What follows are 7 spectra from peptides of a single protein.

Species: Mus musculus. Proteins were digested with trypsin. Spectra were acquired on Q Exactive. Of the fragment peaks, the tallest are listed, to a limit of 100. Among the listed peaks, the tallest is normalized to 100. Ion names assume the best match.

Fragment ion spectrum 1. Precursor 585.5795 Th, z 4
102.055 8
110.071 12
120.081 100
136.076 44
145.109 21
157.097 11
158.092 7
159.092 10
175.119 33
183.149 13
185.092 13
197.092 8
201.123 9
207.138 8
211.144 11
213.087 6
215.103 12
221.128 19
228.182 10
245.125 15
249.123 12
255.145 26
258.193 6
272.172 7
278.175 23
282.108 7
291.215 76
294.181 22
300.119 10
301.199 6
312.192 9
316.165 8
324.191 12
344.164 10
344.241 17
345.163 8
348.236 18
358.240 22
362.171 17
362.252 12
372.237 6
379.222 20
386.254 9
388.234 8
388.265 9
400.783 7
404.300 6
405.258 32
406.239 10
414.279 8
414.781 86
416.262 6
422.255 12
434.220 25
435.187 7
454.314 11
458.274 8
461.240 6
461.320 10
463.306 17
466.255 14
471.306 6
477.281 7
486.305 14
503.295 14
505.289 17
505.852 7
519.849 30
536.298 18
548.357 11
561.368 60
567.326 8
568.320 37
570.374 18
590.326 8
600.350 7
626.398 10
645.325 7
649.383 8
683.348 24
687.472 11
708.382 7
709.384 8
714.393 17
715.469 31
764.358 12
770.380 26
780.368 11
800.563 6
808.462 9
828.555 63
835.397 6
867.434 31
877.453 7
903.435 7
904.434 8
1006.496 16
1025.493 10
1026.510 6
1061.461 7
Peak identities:
mz,ion
291.215,y1 +K[iTRAQ4plex]
405.258,y2 +N
568.320,y3 +Y
683.348,y4 +D
770.380,y5 +S
867.434,y6 +P
434.220,y6++
715.469,b4
358.240,b4++
828.555,b5 +L
414.781,b5++
463.306,b6++ +P
519.849,b7++ +L
570.374,b8++ +T
388.234,y2-NH3
561.368,b8-H2O++
687.472,a4
800.563,a5
157.097,int(PS-CO)
183.149,int(LP-CO)
185.092,int(PS)
211.144,int(LP)
213.087,int(DP)
221.128,int(TF-CO)
249.123,int(TF)
282.108,int(DPS-H2O)
294.181,int(PLT-H2O)
300.119,int(DPS)
312.192,int(PLT)
435.187,int(TFAD)
645.325,int(PLTFAD)
120.081,imm F
136.076,imm Y
145.109,intact tag
Peptide: [iTRAQ4plex]-K[iTRAQ4plex]QGLLPLTFADPSDYNK[iTRAQ4plex]
How sure: 99%

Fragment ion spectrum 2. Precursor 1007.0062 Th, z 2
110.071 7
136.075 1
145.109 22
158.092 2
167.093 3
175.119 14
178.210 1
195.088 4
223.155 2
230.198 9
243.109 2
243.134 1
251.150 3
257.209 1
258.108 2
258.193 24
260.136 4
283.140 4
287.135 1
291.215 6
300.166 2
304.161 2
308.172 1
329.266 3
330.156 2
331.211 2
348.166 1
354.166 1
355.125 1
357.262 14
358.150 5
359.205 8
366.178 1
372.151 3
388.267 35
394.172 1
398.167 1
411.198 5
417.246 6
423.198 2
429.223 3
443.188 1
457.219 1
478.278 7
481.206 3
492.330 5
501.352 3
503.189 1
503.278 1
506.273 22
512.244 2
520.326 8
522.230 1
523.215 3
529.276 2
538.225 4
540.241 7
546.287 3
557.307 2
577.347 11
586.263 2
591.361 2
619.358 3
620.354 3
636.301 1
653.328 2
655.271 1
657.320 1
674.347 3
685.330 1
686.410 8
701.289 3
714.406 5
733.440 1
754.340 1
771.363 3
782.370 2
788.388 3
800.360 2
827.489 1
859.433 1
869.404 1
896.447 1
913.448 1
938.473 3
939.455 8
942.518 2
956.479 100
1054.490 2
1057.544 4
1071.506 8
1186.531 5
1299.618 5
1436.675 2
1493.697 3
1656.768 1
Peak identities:
mz,ion
175.119,y1 +R
304.161,y2 +E
417.246,y3 +I
546.287,y4 +E
674.347,y5 +Q
788.388,y6 +N
859.433,y7 +A
956.479,y8 +P
1071.506,y9 +D
1186.531,y10 +D
1299.618,y11 +L
1436.675,y12 +H
1493.697,y13 +G
1656.768,y14 +Y
258.193,b1 +[iTRAQ4plex]-I
357.262,b2 +V
520.326,b3 +Y
577.347,b4 +G
714.406,b5 +H
827.489,b6 +L
942.518,b7 +D
1057.544,b8 +D
529.276,b8++
158.092,y1-NH3
287.135,y2-NH3
657.320,y5-NH3
771.363,y6-NH3
938.473,y8-H2O
939.455,y8-NH3
1054.490,y9-NH3
230.198,a1
329.266,a2
492.330,a3
686.410,a5
167.093,int(GH-CO)
195.088,int(GH)
223.155,int(HL-CO)
243.109,int(NQ)
243.134,int(EI)
251.150,int(HL)
258.108,int(QE)
283.140,int(PAN)
308.172,int(GHL)
358.150,int(YGH)
366.178,int(HLD)
372.151,int(NQE)
398.167,int(DPAN)
411.198,int(PANQ)
423.198,int(GHLD)
443.188,int(ANQE)
457.219,int(VYGH)
481.206,int(HLDD)
540.241,int(PANQE)
653.328,int(PANQEI)
110.071,imm H
136.075,imm Y
145.109,intact tag
Peptide: [iTRAQ4plex]-IVYGHLDDPANQEIER
How sure: 99%

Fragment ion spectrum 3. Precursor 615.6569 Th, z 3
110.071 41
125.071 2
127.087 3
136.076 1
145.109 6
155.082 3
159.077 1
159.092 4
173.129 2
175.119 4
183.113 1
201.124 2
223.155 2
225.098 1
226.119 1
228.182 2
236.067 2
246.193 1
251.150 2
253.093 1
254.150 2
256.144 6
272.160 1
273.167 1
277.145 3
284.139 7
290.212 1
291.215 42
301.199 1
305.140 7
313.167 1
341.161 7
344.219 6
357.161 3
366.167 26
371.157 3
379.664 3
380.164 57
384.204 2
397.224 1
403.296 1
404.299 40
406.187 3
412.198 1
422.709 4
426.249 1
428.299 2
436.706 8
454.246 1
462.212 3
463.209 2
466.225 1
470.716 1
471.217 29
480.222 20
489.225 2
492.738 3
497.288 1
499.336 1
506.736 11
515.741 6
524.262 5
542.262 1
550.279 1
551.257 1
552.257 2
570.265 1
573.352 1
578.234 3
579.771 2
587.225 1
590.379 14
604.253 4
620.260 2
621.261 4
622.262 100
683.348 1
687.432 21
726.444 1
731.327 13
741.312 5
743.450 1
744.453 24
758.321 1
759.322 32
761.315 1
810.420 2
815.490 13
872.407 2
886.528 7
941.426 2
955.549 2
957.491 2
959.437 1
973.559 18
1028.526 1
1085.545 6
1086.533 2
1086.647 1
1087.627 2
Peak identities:
mz,ion
291.215,y1 +K[iTRAQ4plex]
404.299,y2 +L
590.379,y3 +W
687.432,y4 +P
344.219,y4++
744.453,y5 +G
815.490,y6 +A
886.528,y7 +A
973.559,y8 +S
1086.647,y9 +I
305.140,b1 +[iTRAQ4plex]-C[Carbamidomethyl]
406.187,b2 +T
622.262,b4 +TD
759.322,b5 +H
380.164,b5++
872.407,b6 +I
436.706,b6++
959.437,b7 +S
480.222,b7++
515.741,b8++ +A
551.257,b9++ +A
579.771,b10++ +G
573.352,y3-NH3
955.549,y8-H2O
489.225,b3-H2O
604.253,b4-H2O
741.312,b5-H2O
371.157,b5-H2O++
941.426,b7-H2O
471.217,b7-H2O++
506.736,b8-H2O++
277.145,a1
731.327,a5
127.087,int(GP-CO)
155.082,int(GP)
159.077,int(SA)
173.129,int(IS-CO)
183.113,int(IS-H2O)
201.124,int(IS)
223.155,int(HI-CO)
225.098,int(DH-CO)
226.119,int(AGP)
251.150,int(HI)
253.093,int(DH)
254.150,int(ISA-H2O)
256.144,int(PW-CO)
272.160,int(ISA)
284.139,int(PW)
341.161,int(GPW)
397.224,int(PWL)
412.198,int(AGPW)
454.246,int(GPWL)
110.071,imm H
159.092,imm W
145.109,intact tag
Peptide: [iTRAQ4plex]-C[Carbamidomethyl]TTDHISAAGPWLK[iTRAQ4plex]
How sure: 99%

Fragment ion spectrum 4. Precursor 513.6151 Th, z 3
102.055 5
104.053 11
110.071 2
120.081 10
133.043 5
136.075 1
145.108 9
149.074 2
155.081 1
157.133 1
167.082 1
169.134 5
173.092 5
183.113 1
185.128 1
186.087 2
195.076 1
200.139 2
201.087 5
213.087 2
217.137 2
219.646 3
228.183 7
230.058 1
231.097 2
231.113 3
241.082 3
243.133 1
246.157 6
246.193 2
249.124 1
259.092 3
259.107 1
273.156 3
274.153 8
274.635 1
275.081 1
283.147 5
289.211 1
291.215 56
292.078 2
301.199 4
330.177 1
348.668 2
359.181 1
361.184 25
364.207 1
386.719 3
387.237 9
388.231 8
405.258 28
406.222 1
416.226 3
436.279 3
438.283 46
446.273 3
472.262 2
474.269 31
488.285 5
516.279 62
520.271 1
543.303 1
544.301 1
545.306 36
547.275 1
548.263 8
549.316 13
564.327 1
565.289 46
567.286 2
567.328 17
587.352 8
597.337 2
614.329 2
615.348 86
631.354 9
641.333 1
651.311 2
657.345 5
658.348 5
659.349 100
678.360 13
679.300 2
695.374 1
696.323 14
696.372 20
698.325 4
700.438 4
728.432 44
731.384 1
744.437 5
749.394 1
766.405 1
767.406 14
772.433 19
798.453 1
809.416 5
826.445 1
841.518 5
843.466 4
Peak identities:
mz,ion
291.215,y1 +K[iTRAQ4plex]
438.283,y2 +F
219.646,y2++
567.328,y3 +E
696.372,y4 +E
767.406,y5 +A
246.157,b1 +[iTRAQ4plex]-T
361.184,b2 +D
474.269,b3 +I
545.306,b4 +A
659.349,b5 +N
772.433,b6 +L
843.466,b7 +A
549.316,y3-H2O
678.360,y4-H2O
749.394,y5-H2O
641.333,b5-H2O
826.445,b7-NH3
446.273,a3
631.354,a5
744.437,a6
157.133,int(IA-CO)
173.092,int(AE-CO)
185.128,int(IA)
186.087,int(AN)
201.087,int(AE)
231.097,int(EE-CO)
241.082,int(EE-H2O)
259.092,int(EE)
102.055,imm E
120.081,imm F
145.108,intact tag
Peptide: [iTRAQ4plex]-TDIANLAEEFK[iTRAQ4plex]
How sure: 99%

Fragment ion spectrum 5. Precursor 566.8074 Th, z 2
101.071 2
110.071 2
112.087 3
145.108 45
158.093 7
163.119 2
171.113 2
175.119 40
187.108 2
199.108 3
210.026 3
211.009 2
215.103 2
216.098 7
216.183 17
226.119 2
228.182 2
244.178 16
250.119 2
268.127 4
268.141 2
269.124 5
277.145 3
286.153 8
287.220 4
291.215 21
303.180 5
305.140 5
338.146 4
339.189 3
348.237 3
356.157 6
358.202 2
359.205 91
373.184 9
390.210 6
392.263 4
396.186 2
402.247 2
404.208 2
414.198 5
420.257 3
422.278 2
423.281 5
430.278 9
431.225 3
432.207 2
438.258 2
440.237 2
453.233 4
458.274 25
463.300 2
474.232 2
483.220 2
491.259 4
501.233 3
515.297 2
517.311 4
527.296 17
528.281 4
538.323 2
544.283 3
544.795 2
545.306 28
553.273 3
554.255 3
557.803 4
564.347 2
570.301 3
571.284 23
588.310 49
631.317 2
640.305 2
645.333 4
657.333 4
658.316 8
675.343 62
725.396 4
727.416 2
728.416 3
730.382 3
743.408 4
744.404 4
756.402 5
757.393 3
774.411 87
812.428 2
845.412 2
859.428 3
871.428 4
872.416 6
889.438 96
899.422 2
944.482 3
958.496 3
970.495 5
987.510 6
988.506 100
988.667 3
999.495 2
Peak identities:
mz,ion
175.119,y1 +R
303.180,y2 +Q
390.210,y3 +S
491.259,y4 +T
588.310,y5 +P
675.343,y6 +S
774.411,y7 +V
889.438,y8 +D
244.178,b1 +[iTRAQ4plex]-V
359.205,b2 +D
458.274,b3 +V
545.306,b4 +S
743.408,b6 +PT
958.496,b8 +SQ
158.093,y1-NH3
286.153,y2-NH3
373.184,y3-NH3
474.232,y4-NH3
570.301,y5-H2O
571.284,y5-NH3
657.333,y6-H2O
658.316,y6-NH3
756.402,y7-H2O
871.428,y8-H2O
872.416,y8-NH3
527.296,b4-H2O
725.396,b6-H2O
812.428,b7-H2O
216.183,a1
430.278,a3
517.311,a4
557.803,prec-H2O++
171.113,int(PT-CO)
187.108,int(VS)
199.108,int(PT)
215.103,int(DV)
216.098,int(SQ)
414.198,int(PTSQ)
101.071,imm Q
112.087,imm R-NH3
145.108,intact tag
Peptide: [iTRAQ4plex]-VDVSPTSQR
How sure: 99%

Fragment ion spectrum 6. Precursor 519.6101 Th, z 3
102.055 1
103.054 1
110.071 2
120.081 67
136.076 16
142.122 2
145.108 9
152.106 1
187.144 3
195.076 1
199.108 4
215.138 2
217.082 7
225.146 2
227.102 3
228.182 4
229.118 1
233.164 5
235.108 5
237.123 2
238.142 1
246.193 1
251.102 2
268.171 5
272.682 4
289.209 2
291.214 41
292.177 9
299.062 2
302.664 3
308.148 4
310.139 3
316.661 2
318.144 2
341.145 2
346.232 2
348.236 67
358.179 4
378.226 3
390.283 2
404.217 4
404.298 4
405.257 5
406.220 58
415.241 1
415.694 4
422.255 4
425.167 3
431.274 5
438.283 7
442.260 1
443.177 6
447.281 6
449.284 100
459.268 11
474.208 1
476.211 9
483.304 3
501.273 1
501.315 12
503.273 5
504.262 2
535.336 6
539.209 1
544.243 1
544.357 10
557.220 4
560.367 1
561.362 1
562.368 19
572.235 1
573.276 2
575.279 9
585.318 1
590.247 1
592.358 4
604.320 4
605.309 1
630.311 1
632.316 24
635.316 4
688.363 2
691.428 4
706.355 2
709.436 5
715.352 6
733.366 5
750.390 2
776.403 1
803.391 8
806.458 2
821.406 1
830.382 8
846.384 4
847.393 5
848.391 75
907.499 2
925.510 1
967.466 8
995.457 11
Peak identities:
mz,ion
291.214,y1 +K[iTRAQ4plex]
348.236,y2 +G
449.284,y3 +T
225.146,y3++
562.368,y4 +L
709.436,y5 +F
925.510,y7 +TD
292.177,b1 +[iTRAQ4plex]-F
406.220,b2 +N
503.273,b3 +P
632.316,b4 +E
733.366,b5 +T
848.391,b6 +D
995.457,b7 +F
431.274,y3-H2O
544.357,y4-H2O
272.682,y4-H2O++
691.428,y5-H2O
806.458,y6-H2O
907.499,y7-H2O
715.352,b5-H2O
830.382,b6-H2O
378.226,a2
604.320,a4
967.466,a7
187.144,int(LT-CO)
199.108,int(PE-CO)
215.138,int(LT)
217.082,int(TD)
227.102,int(PE)
341.145,int(NPE)
443.177,int(PETD)
590.247,int(PETDF)
102.055,imm E
120.081,imm F
145.108,intact tag
Peptide: [iTRAQ4plex]-FNPETDFLTGK[iTRAQ4plex]
How sure: 99%

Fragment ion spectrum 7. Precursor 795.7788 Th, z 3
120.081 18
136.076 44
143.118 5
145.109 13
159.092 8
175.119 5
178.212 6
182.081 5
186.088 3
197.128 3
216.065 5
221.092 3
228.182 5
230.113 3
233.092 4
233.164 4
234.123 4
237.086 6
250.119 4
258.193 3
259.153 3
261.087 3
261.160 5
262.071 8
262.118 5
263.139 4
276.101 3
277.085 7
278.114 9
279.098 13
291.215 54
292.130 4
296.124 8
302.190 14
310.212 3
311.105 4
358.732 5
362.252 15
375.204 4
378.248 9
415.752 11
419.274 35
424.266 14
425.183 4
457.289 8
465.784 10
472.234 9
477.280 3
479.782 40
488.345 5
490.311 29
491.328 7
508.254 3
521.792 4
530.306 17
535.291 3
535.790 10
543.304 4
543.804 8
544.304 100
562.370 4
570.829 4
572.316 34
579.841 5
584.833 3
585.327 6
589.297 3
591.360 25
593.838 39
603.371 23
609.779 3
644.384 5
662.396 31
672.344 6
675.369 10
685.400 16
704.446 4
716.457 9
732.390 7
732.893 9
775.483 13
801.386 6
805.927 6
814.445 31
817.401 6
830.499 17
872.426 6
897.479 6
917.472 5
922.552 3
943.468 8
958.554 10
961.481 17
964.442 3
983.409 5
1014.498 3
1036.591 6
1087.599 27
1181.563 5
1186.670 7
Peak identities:
mz,ion
291.215,y1 +K[iTRAQ4plex]
362.252,y2 +A
419.274,y3 +G
490.311,y4 +A
591.360,y5 +T
662.396,y6 +A
775.483,y7 +L
922.552,y8 +F
1036.591,y9 +N
488.345,b2 +[iTRAQ4plex]-AK[iTRAQ4plex]
603.371,b3 +D
302.190,b3++
716.457,b4 +I
358.732,b4++
830.499,b5 +N
415.752,b5++
958.554,b6 +Q
479.782,b6++
1087.599,b7 +E
544.304,b7++
1186.670,b8 +V
593.838,b8++
675.369,b9++ +Y
732.390,b10++ +N
805.927,b11++ +F
644.384,y6-H2O
535.790,b7-NH3++
584.833,b8-H2O++
585.327,b8-NH3++
230.113,int(TAG)
233.164,int(FL-CO)
234.123,int(NF-CO)
250.119,int(YN-CO)
261.160,int(FL)
262.118,int(NF)
263.139,int(VY)
278.114,int(YN)
375.204,int(NFL)
425.183,int(YNF)
120.081,imm F
136.076,imm Y
145.109,intact tag
732.893,b10++ 13C
Peptide: [iTRAQ4plex]-AK[iTRAQ4plex]DINQEVYNFLATAGAK[iTRAQ4plex]
How sure: 99%

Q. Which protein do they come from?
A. Aconitate hydratase, mitochondrial (Aco2, Q99KI0).

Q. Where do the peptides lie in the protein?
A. IVYGHLDDPANQEIER (69-84), AKDINQEVYNFLATAGAK (143-160), TDIANLAEEFK (313-323), FNPETDFLTGK (507-517), VDVSPTSQR (556-564), CTTDHISAAGPWLK (592-605), KQGLLPLTFADPSDYNK (701-717).

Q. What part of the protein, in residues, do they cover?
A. 12% (96 of 780 residues).